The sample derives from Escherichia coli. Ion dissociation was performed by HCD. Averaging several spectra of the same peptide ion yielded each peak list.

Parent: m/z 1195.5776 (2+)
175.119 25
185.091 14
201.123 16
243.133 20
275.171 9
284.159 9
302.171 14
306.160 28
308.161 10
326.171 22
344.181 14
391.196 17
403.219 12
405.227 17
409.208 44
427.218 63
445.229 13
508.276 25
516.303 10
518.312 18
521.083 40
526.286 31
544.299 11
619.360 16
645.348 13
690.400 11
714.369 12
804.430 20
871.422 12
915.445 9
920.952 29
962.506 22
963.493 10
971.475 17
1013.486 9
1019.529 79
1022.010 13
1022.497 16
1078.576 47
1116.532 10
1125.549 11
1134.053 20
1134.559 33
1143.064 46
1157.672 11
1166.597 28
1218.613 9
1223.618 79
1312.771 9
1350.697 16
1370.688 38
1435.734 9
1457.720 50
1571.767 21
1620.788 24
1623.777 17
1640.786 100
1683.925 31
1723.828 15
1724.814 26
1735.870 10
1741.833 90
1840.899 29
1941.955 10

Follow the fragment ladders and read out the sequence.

The neutral mass is 2389.141 Da for the 2+ precursor at m/z 1195.5776.

Series: y; read from: C-terminus; start: water plus a proton (19.018):
y1 175.119: +156.101 = R
y2 306.160: +131.041 = M
y3 405.227: +99.067 = V
y4 518.312: +113.085 = L/I
y5 619.360: +101.048 = T
y6 690.400: +71.040 = A
y7 804.430: +114.030 = N
y9 962.506: +158.076 = a gap that fits A + S, or G + T (order open)
y10 1019.529: +57.023 = G
y11 1166.597: +147.068 = F
y12 1223.618: +57.021 = G
y13 1370.688: +147.070 = F
y14 1457.720: +87.032 = S
y15 1571.767: +114.047 = N
From the last y ion up to MH+: 818.38 = an unread stretch

Series: b; read from: N-terminus; start: a proton (1.007):
b2 243.133: +242.126 = a gap that fits E + L/I, or K + N (order open)
b3 344.181: +101.048 = T
b4 445.229: +101.048 = T
b5 544.299: +99.070 = V

b 544.299 plus y 1571.767 differs from the neutral mass plus two protons by 275.09 = a gap that fits M(+15.99) + Q (order open)

That gives <gap 242.126>TTV<gap 275.09>NSFGFG<gap 158.076>NATLVMR; these steps do not settle the rest. Read L as L or I.

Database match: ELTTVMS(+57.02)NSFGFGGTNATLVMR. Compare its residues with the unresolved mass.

242.126: EL, 242.127 by calculation
275.09: MS(+57.02), 275.094 by calculation
158.076: GT, 158.069 by calculation
Total: 2389.141 Da calculated, 2389.141 Da from the precursor.

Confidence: 0.99
Ions assigned: y1 (175.119), y2 (306.160), y3 (405.227), y4 (518.312), y5 (619.360), y6 (690.400), y7 (804.430), y9 (962.506), y10 (1019.529), y11 (1166.597), y12 (1223.618), y13 (1370.688), y14 (1457.720), y15 (1571.767), b2 (243.133), b3 (344.181), b4 (445.229), b5 (544.299), b3-H2O (326.171), b4-H2O (427.218), b5-H2O (526.286), a5 (516.303), int TV (201.123), int TTV-H2O (284.159), int TTV (302.171), y9 M+1 (963.493)